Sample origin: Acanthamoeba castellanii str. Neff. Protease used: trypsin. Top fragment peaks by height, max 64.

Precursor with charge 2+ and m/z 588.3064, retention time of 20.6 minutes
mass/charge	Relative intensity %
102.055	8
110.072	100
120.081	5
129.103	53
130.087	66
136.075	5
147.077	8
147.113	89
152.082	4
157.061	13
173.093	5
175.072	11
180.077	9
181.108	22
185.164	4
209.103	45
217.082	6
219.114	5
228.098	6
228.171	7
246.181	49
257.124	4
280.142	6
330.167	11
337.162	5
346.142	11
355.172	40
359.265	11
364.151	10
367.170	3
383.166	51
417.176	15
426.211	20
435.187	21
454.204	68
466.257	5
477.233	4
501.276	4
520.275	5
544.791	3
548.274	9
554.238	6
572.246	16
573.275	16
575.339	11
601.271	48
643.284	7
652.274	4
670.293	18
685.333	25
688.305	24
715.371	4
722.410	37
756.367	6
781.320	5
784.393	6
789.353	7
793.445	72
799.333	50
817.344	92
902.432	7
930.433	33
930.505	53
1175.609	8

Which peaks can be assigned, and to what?
147.113 [y1], 246.181 [y2], 359.265 [y3], 575.339 [y5], 722.410 [y6], 793.445 [y7], 930.505 [y8], 501.276 [y9 2+], 544.791 [y10 2+], 175.072 [b2], 383.166 [b4], 454.204 [b5], 601.271 [b6], 688.305 [b7], 817.344 [b8], 930.433 [b9], 129.103 [y1-H2O], 130.087 [y1-NH3], 228.171 [y2-H2O], 157.061 [b2-H2O], 228.098 [b3-H2O], 670.293 [b7-H2O], 799.333 [b8-H2O], 147.077 [a2], 355.172 [a4], 426.211 [a5], 573.275 [a6], 789.353 [a8], 902.432 [a9], 1175.609 [precursor], 181.108 [internal AH-CO], 209.103 [internal AH], 217.082 [internal SE], 219.114 [internal AF], 280.142 [internal AHA], 330.167 [internal SEI], 346.142 [internal FSE-H2O], 364.151 [internal FSE], 367.170 [internal SAHA], 435.187 [internal AFSE], 477.233 [internal FSEI], 102.055 [imm. E], 110.072 [imm. H], 120.081 [imm. F]

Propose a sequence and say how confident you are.
1. SSAHAFSEIVK: almost certain, 99%

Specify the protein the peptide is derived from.
ADP/ATP translocase (ACA1_128450, L8GUU6), residues 258 to 268.

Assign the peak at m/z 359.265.
m/z 359.265 represents y3, namely the last 3 residues (IVK), charge 1+.